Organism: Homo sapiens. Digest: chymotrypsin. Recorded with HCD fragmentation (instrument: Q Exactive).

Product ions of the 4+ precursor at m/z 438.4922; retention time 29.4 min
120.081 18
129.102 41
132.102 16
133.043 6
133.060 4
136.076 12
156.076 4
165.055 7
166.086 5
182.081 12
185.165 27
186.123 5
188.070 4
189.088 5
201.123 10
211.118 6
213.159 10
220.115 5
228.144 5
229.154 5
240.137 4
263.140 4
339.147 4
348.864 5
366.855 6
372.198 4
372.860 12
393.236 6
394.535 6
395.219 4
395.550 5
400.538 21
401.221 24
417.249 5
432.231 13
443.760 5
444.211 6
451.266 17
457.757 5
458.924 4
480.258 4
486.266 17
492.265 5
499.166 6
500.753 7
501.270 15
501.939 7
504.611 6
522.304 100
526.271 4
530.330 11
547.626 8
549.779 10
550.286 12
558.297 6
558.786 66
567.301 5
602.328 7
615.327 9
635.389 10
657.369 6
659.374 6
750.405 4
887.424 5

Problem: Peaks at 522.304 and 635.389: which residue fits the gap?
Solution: The observed gap, 113.085, agrees with the residue mass of leucine or isoleucine (L/I), 113.084.

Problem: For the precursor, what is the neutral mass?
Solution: 1749.940 Da, i.e. (m/z − 1.00728) × 4.

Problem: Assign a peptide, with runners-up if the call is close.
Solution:
1. SDRAKVKTDDIARIY [near certain]

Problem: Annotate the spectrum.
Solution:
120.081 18 ?
129.102 41 ?
132.102 16 ?
133.043 6 ?
133.060 4 ?
136.076 12 imm(Y)
156.076 4 ?
165.055 7 ?
166.086 5 ?
182.081 12 y1+
185.165 27 ?
186.123 5 ?
188.070 4 ?
189.088 5 ?
201.123 10 ?
211.118 6 ?
213.159 10 ?
220.115 5 ?
228.144 5 RA internal
229.154 5 ?
240.137 4 ?
263.140 4 ?
339.147 4 ?
348.864 5 ?
366.855 6 ?
372.198 4 ?
372.860 12 b10+++
393.236 6 b7++
394.535 6 ?
395.219 4 ?
395.550 5 ?
400.538 21 ?
401.221 24 ?
417.249 5 ?
432.231 13 ?
443.760 5 b8++
444.211 6 ?
451.266 17 y3+
457.757 5 ?
458.924 4 ?
480.258 4 ?
486.266 17 b13+++
492.265 5 b9-H2O++
499.166 6 ?
500.753 7 ?
501.270 15 b9++
501.939 7 ?
504.611 6 ?
522.304 100 y4+
526.271 4 ?
530.330 11 ?
547.626 8 ?
549.779 10 b10-H2O++
550.286 12 ?
558.297 6 b5+
558.786 66 b10++
567.301 5 ?
602.328 7 ?
615.327 9 b11++
635.389 10 y5+
657.369 6 b6+
659.374 6 ?
750.405 4 ?
887.424 5 ?

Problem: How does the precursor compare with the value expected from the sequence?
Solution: The expected m/z is 438.4916, making the error +1.3 ppm.

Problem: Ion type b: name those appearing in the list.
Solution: b5, b6, b7, b8, b9, b10, b11 and b13.

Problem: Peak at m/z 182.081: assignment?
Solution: m/z 182.081, ion y1+, the last residue (Y), charge 1+.